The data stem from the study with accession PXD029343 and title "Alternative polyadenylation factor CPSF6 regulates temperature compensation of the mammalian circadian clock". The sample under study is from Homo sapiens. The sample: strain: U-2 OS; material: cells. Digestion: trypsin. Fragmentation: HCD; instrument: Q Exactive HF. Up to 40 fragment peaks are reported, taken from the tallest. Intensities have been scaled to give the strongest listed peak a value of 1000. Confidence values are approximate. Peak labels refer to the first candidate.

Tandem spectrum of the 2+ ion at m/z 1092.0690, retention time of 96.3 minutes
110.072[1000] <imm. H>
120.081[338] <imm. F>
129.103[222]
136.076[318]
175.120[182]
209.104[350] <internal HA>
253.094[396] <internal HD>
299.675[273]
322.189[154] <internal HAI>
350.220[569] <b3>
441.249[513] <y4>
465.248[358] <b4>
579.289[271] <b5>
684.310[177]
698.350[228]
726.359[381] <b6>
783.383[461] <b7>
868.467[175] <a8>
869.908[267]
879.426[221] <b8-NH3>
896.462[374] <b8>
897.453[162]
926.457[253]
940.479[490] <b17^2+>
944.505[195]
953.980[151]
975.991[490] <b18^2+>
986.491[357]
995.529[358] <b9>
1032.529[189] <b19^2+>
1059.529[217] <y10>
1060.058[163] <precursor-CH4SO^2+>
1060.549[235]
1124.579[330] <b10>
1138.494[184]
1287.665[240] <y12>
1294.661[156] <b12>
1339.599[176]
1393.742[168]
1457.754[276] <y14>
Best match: VIHDNFGIVEGLM[+15.9949]TTVHAIT (confident, 99%)
Mods: oxidation on M13; Share of listed intensity explained: 70%; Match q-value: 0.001; Protein match: Glyceraldehyde-3-phosphate dehydrogenase (GAPDH, P04406); Organism: Homo sapiens; Precursor neutral mass: 2182.123 Da